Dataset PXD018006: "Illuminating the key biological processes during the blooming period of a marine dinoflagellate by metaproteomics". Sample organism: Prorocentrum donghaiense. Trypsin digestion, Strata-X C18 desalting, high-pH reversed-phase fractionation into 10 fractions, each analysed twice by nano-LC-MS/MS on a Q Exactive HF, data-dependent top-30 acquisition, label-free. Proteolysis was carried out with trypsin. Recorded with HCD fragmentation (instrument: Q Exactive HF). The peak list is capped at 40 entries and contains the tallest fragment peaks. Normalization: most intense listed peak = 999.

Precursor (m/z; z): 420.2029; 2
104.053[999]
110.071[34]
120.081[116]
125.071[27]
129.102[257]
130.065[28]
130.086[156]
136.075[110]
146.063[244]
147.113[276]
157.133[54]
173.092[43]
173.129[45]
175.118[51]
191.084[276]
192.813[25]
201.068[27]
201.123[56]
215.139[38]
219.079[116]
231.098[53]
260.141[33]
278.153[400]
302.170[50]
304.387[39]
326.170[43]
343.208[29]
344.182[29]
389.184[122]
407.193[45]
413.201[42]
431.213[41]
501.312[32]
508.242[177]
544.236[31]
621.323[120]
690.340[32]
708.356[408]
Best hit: MSLTEMK - almost certain
Elemental formula: C34H62N8O12S2; Bond coverage: 6 of 6; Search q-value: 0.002; Neutral mass: 838.391 Da
Interpreted peaks:
- 104.05: imm. M
- 129.10: y1-H2O
- 130.09: y1-NH3
- 147.11: y1
- 173.13: internal SL-CO
- 191.08: a2
- 201.07: b2-H2O
- 201.12: internal SL
- 215.14: internal LT
- 219.08: b2
- 231.10: internal TE
- 260.14: y2-H2O
- 278.15: y2
- 302.17: internal SLT
- 326.17: internal LTE-H2O
- 344.18: internal LTE
- 389.18: y3-H2O
- 407.19: y3
- 431.21: internal SLTE
- 508.24: y4
- 544.24: b5-H2O
- 621.32: y5
- 690.34: y6-H2O
- 708.36: y6